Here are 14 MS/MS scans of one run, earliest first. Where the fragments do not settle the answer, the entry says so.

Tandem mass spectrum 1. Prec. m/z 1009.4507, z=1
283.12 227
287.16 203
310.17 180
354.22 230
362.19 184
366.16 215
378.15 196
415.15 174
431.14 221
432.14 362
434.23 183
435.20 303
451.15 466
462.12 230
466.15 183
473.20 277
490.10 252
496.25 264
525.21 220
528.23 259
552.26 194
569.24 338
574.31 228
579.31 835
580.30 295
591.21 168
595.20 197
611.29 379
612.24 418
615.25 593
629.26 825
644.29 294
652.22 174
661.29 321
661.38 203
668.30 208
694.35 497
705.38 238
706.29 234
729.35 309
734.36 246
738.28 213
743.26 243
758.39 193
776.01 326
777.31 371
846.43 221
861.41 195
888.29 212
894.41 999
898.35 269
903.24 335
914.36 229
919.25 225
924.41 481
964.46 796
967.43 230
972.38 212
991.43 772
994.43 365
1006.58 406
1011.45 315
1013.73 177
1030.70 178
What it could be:
#1 DAEDAIYGR	0.90
Matched peaks: {"431.14": "b4", "579.31": "y5", "615.25": "b6", "694.35": "y6", "894.41": "y8", "991.43": "precursor-H2O"}

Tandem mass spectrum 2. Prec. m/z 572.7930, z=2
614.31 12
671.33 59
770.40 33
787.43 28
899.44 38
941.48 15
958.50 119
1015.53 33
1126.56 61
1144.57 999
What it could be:
#1 EVEVGGRRGW	0.60
#2 other	0.40
Matched peaks: {"614.31": "y5-NH3", "671.33": "y6-NH3", "770.40": "y7-NH3", "787.43": "y7", "899.44": "y8-NH3", "1015.53": "y9", "1144.57": "precursor"}

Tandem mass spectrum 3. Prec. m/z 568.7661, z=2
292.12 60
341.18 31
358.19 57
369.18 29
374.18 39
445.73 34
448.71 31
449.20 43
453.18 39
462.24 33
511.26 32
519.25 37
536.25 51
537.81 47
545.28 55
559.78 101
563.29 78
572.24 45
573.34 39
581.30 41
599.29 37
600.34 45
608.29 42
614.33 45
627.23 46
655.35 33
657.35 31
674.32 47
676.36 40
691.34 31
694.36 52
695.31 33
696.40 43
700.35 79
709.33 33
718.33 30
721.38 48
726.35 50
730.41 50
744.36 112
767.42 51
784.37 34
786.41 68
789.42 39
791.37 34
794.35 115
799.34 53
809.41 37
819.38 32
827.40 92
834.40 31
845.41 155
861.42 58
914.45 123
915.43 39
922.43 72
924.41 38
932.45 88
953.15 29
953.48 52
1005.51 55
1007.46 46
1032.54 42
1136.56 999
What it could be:
#1 DVKHTYTSW	0.99
Matched peaks: {"292.12": "y2", "462.24": "b4-H2O", "511.26": "y8 2+", "559.78": "precursor-H2O 2+", "563.29": "b5-H2O", "581.30": "b5", "726.35": "b6-H2O", "744.36": "b6", "794.35": "y6", "827.40": "b7-H2O", "845.41": "b7", "914.45": "b8-H2O", "915.43": "b8-NH3", "922.43": "y7", "932.45": "b8"}

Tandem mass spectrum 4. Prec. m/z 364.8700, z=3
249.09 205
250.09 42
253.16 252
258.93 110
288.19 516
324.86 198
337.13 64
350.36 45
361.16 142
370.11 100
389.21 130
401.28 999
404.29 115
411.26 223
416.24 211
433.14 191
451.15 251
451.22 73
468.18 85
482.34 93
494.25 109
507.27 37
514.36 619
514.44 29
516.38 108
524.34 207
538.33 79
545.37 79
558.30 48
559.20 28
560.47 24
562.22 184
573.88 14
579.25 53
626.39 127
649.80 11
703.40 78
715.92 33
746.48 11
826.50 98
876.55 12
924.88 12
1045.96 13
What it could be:
#1 [-17.0265]-QHSDKIIRL	0.75
#2 other	0.25
Matched peaks: {"249.09": "b2", "288.19": "y2", "401.28": "y3", "433.14": "b4-H2O", "451.15": "b4", "514.36": "y4", "562.22": "b5-NH3", "579.25": "b5", "826.50": "y7-H2O"}

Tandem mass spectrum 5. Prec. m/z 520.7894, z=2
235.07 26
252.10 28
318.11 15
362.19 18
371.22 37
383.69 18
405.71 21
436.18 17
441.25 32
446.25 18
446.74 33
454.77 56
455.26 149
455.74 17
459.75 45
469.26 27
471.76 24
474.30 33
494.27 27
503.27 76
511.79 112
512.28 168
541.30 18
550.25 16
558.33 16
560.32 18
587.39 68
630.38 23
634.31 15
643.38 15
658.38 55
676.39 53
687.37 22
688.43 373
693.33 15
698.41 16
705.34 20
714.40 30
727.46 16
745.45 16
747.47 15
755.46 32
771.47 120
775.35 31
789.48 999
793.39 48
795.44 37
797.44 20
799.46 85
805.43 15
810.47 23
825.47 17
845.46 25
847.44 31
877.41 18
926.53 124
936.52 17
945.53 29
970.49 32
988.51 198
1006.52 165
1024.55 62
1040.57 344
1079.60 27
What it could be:
#1 NHTTIRSVL	0.99
Matched peaks: {"235.07": "b2-NH3", "252.10": "b2", "362.19": "b6 2+", "405.71": "b7 2+", "436.18": "b4-H2O", "446.74": "b8-NH3 2+", "454.77": "y8-H2O 2+", "455.26": "b8 2+", "474.30": "y4", "511.79": "precursor-H2O 2+", "512.28": "precursor-NH3 2+", "550.25": "b5-NH3", "587.39": "y5", "688.43": "y6", "771.47": "y7-H2O", "789.48": "y7", "793.39": "b7-NH3", "926.53": "y8", "1040.57": "precursor"}

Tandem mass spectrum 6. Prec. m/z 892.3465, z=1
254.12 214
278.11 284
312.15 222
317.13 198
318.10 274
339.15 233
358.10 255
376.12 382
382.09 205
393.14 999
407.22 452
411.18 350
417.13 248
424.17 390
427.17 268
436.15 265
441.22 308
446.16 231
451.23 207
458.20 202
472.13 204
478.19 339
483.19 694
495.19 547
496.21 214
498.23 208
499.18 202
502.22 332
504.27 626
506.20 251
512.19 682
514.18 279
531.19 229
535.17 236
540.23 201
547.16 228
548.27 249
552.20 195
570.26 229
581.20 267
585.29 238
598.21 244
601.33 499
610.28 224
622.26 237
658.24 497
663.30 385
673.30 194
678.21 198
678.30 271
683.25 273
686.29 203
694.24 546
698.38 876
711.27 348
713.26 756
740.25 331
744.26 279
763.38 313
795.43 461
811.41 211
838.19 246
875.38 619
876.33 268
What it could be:
#1 YNDFGNY	0.90
Matched peaks: {"278.11": "b2", "393.14": "b3", "483.19": "y4-NH3", "540.23": "b4", "598.21": "y5-NH3", "694.24": "b6-NH3", "711.27": "b6"}

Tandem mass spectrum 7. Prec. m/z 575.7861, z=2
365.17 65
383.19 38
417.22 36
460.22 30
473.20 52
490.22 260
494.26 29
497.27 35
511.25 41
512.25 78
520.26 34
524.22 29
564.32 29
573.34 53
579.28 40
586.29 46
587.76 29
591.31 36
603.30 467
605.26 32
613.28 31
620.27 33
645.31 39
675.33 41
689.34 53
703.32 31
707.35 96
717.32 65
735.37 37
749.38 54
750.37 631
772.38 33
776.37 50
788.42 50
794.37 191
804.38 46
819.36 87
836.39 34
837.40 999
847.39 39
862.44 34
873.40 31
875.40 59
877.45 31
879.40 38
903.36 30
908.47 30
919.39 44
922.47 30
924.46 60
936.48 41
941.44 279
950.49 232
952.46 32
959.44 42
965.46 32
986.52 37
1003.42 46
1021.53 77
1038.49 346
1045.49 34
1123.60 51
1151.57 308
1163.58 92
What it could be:
#1 EAISFIDEAR	0.99
Matched peaks: {"383.19": "b4-H2O", "490.22": "y4", "603.30": "y5", "750.37": "y6", "776.37": "b7", "837.40": "y7", "950.49": "y8", "1021.53": "y9"}

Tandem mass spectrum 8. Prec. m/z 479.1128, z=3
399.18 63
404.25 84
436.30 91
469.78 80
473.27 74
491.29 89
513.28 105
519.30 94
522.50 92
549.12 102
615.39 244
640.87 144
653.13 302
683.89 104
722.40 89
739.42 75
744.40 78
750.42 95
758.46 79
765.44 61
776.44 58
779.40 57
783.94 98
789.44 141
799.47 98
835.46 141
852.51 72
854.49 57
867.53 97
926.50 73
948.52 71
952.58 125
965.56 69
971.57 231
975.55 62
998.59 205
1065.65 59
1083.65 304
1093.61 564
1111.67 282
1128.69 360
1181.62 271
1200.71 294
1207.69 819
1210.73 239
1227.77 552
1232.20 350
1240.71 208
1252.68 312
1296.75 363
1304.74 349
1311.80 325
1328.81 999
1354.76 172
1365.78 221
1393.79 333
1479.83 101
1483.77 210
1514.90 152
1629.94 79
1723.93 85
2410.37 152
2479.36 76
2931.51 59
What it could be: unknown

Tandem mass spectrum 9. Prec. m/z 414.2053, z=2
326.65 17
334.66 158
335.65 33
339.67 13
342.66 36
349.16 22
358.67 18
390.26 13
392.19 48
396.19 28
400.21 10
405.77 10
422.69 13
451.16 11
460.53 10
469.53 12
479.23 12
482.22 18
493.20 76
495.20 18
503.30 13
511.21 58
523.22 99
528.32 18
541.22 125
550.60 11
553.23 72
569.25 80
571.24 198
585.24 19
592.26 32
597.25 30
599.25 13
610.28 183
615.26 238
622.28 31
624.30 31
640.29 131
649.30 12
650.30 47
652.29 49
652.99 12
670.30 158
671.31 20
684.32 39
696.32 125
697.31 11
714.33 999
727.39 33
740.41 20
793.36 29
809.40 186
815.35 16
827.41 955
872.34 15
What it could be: unknown

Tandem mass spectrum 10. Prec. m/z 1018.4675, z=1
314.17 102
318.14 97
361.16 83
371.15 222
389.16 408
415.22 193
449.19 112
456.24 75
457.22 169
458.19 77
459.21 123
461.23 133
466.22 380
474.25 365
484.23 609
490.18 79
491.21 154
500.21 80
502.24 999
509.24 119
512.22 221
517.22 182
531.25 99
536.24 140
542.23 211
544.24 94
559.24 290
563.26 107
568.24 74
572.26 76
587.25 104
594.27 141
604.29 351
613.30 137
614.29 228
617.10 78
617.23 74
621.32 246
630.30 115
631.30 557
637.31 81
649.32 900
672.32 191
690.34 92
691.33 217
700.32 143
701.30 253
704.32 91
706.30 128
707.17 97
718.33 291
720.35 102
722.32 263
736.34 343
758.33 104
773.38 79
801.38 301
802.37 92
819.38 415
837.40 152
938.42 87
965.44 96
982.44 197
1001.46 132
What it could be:
#1 STAELFSTY	0.98
Matched peaks: {"314.17": "internal AEL", "361.16": "a4", "371.15": "b4-H2O", "389.16": "b4", "461.23": "internal AELF", "474.25": "a5", "484.23": "b5-H2O", "502.24": "b5", "517.22": "y4", "621.32": "a6", "630.30": "y5", "631.30": "b6-H2O", "649.32": "b6", "718.33": "b7-H2O", "736.34": "b7", "819.38": "b8-H2O", "837.40": "b8"}

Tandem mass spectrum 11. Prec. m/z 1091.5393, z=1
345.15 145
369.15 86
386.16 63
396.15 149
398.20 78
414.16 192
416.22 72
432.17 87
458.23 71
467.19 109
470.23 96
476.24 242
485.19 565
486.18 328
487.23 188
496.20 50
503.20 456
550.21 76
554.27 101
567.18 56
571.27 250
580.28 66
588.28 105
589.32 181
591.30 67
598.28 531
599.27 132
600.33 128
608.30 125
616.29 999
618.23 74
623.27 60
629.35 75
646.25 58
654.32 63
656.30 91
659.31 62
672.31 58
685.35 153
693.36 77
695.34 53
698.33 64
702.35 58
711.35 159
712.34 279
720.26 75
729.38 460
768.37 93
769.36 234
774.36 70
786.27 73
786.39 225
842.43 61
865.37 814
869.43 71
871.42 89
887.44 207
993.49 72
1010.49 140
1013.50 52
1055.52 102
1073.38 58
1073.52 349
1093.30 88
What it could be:
#1 ESNTAIIGTW	0.95
Matched peaks: {"345.15": "y3-H2O", "432.17": "b4", "458.23": "y4-H2O", "476.24": "y4", "485.19": "b5-H2O", "486.18": "b5-NH3", "503.20": "b5", "589.32": "y5", "598.28": "b6-H2O", "599.27": "b6-NH3", "616.29": "b6", "711.35": "b7-H2O", "712.34": "b7-NH3", "729.38": "b7", "768.37": "b8-H2O", "769.36": "b8-NH3", "786.39": "b8", "869.43": "b9-H2O", "887.44": "b9", "1073.52": "precursor-H2O"}

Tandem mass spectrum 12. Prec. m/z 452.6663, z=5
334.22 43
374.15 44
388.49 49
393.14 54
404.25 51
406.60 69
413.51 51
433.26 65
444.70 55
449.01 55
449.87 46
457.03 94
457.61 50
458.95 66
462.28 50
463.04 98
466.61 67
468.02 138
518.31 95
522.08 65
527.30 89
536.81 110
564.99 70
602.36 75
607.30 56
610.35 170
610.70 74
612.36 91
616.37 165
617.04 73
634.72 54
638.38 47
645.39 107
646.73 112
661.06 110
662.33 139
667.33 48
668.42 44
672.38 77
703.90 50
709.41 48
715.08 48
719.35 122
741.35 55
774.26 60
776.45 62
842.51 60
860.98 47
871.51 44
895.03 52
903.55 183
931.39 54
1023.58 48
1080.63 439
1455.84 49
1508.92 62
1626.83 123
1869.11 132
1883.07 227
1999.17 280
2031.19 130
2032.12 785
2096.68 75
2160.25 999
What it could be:
#1 VQALRERLGVGGRTVGALPRGP	0.25
#2 other	0.75
Matched peaks: {"610.35": "y6", "638.38": "y14-H2O 2+", "703.90": "y15 2+", "860.98": "b17 2+", "1023.58": "b9", "1080.63": "y11", "2032.12": "y20", "2160.25": "y21"}

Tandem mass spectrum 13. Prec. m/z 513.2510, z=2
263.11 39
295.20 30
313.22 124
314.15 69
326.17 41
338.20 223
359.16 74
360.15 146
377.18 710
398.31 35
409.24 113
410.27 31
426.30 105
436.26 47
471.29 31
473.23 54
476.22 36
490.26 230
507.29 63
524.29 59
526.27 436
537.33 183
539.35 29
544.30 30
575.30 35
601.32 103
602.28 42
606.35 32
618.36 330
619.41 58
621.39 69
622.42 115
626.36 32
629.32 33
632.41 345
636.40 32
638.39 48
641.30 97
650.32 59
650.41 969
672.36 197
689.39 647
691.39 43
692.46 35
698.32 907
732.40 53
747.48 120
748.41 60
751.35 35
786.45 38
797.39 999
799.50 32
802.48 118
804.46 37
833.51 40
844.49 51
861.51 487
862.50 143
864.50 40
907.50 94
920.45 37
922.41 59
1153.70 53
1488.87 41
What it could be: unknown

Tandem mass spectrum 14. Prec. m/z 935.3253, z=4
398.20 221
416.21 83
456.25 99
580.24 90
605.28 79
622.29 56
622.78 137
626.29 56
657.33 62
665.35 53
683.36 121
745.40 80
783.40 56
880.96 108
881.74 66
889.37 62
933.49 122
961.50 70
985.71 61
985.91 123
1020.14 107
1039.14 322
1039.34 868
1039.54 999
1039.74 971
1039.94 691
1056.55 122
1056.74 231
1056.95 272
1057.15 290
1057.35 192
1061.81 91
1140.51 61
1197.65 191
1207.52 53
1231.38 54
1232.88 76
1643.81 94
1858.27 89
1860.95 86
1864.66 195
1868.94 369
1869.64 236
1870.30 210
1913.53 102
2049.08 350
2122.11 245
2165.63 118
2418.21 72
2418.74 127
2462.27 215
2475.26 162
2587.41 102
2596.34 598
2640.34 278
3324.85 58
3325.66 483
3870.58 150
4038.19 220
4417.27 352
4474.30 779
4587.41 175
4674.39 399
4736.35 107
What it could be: unknown

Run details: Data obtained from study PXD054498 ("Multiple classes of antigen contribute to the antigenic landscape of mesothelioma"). The sample material stems from Homo sapiens. The study maps the HLA class I immunopeptidome of mesothelioma to find candidate vaccine antigens such as cancer-testis antigens, endogenous retrovirus peptides and modified peptides. This deposit holds four pleural effusion cell samples, one per patient with epithelioid mesothelioma, each analysed once; there is no control group. Recorded for this sample: material: pleural effusion cells; clinical group: epithelioid malignant pleural mesothelioma; extract: HLA class I peptides (W6/32 immunoprecipitation). No digest: the peptides were measured without adding a protease. Instrument = Bruker Daltonics timsTOF series.